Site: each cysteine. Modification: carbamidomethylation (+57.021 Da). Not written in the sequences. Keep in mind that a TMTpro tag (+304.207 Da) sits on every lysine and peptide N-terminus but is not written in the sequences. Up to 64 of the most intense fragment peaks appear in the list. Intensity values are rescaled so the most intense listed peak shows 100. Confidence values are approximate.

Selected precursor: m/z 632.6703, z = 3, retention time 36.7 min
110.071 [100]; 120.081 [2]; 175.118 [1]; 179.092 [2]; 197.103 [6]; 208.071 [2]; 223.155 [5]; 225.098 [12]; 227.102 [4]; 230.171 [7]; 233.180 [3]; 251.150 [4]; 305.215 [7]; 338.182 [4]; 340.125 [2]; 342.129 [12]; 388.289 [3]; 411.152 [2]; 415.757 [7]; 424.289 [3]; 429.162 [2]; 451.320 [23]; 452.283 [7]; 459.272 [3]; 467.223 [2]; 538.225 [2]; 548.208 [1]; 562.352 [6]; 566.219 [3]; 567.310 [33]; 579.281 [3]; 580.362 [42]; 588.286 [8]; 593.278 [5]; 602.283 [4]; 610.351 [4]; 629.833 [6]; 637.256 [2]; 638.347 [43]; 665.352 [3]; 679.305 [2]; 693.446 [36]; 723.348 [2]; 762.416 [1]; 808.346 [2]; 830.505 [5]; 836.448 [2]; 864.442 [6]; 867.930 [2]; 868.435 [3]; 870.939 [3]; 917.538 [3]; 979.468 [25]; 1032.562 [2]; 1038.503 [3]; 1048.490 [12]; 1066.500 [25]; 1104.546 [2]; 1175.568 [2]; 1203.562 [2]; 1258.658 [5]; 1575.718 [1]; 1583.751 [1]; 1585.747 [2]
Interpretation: FDAPEDSHLEK - 0.99
Elemental formula: C72[13C]14H132N16[15N]4O27
Theoretical neutral mass: 1894.9922 Da
Explained intensity: 90%
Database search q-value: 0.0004
Taxon: Homo sapiens
Residues the ladder does not order: P4-E5
Assigned peaks: 110.071 [imm H], 638.347 [b_3], 580.362 [y_2], 693.446 [y_3], 567.310 [b_2], 1066.500 [b_7], 979.468 [b_6], 451.320 [y_1], 225.098 [internal SH], 342.129 [internal PED], 1048.490 [b_7-H2O], 305.215 [tag ion], 452.283 [b_1], 415.757 [y_4²⁺], 197.103 [internal SH-CO], 562.352 [y_2-H2O], 864.442 [b_5], 629.833 [y_8²⁺], 830.505 [y_4], 223.155 [internal HL-CO], 1258.658 [y_8], 593.278 [b_8-H2O²⁺], 602.283 [b_8²⁺], 251.150 [internal HL], 227.102 [internal PE], 338.182 [internal SHL], 610.351 [a_3], 665.352 [y_9²⁺], 459.272 [y_5²⁺], 1038.503 [a_7], 917.538 [y_5], 566.219 [internal PEDSH], 424.289 [a_1], 723.348 [b_10²⁺], 1175.568 [a_8], 679.305 [internal PEDSHL], 429.162 [internal PEDS], 120.081 [imm F], 1203.562 [b_8], 1032.562 [y_6], 836.448 [a_5], 340.125 [internal DSH], 467.223 [internal SHLE]

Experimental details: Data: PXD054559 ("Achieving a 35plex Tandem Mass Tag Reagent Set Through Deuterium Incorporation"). Biological source: Homo sapiens. Sample conditions: material: cells. For digestion, trypsin was used. Fragmentation used: HCD.